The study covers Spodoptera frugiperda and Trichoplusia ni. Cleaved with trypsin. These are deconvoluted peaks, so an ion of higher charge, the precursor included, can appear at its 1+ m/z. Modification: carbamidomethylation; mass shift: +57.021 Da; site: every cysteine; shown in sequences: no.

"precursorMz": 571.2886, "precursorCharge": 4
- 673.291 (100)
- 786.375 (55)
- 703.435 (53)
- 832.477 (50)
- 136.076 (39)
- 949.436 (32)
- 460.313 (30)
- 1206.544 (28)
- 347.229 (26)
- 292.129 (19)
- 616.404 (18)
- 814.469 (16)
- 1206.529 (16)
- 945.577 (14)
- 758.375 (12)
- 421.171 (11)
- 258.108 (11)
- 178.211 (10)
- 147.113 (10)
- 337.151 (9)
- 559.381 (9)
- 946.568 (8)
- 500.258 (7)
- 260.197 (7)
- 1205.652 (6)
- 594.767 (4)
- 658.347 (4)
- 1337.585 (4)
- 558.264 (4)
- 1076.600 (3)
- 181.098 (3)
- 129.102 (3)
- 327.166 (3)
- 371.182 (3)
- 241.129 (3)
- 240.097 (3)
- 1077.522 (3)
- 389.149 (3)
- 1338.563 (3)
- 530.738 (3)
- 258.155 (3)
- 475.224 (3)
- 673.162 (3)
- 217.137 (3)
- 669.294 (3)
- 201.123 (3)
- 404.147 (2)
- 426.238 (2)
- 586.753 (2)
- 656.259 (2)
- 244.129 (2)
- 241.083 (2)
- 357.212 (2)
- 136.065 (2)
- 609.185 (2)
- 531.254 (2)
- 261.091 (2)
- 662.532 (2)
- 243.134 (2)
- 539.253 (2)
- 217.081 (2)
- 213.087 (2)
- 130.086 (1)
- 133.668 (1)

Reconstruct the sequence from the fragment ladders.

The uncharged mass of the precursor at m/z 571.2886 (4+) is 2281.125 Da.

y ladder, starting at 19.018 for water plus a proton, read from the C-terminus:
y1 147.113: +128.095 = K
y2 260.197: +113.084 = L/I
y3 347.229: +87.032 = S
y4 460.313: +113.084 = L/I
y5 559.381: +99.068 = V
y6 616.404: +57.023 = G
y7 703.435: +87.031 = S
y8 832.477: +129.042 = E
y10 1076.600: +244.123 = possibly F + P, or L/I + M (order not shown)
y11 1205.652: +129.052 = E
From the last y ion to the intact peptide (MH+): 1076.48 = an open gap

Starting from a proton (1.007), the b series reads from the N-terminus:
b2 258.155: +257.148 = possibly E + K, or R + T (order not shown)
b ion 558.264: +300.109 = possibly H + Y, or N + W (order not shown)
b ion 673.291: +115.027 = D
b ion 786.375: +113.084 = L/I
b ion 949.436: +163.061 = Y
b ion 1206.544: +257.108 = possibly A + W, or E + Q (order not shown)
b ion 1337.585: +131.041 = M

Given the precursor mass, the b ion at 949.436 and the y ion at 1205.652 break bonds that are 128.05 apart: Q
Given the precursor mass, the b ion at 1337.585 and the y ion at 832.477 break bonds that are 113.08 apart: L/I

What the steps support is <257.148><300.109>DLYQEMLESGVLSLK; they leave the rest open. I and L are not distinguished.

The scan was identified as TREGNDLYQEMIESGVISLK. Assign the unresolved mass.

TR accounts for the 257.148 gap (calc. 257.149).
EGN accounts for the 300.109 gap (calc. 300.107).
The whole peptide comes to 2281.126 Da, against 2281.125 measured.

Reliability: 99%
Peak annotations: 673.291 b6, 786.375 b7, 703.435 y7, 832.477 y8, 136.076 immonium Y, 949.436 b8, 460.313 y4, 1206.544 b10, 347.229 y3, 292.129 internal-YQ, 616.404 y6, 814.469 y8-H2O, 758.375 a7, 421.171 internal-YQE, 258.108 internal-QE, 147.113 y1, 337.151 b6^2+, 559.381 y5, 260.197 y2, 1205.652 y11, 594.767 b10-H2O^2+, 658.347 y12-H2O^2+, 1337.585 b11, 558.264 b5, 1076.600 y10, 129.102 y1-H2O, 241.129 b2-NH3, 240.097 internal-QE-H2O, 389.149 internal-QEM, 530.738 b9-NH3^2+, 258.155 b2, 475.224 b8^2+, 669.294 b11^2+, 201.123 internal-IS, 656.259 b6-NH3, 244.129 internal-SGV, 357.212 internal-SGVI, 261.091 internal-EM, 243.134 internal-IE, 539.253 b9^2+, 217.081 internal-ES, 130.086 y1-NH3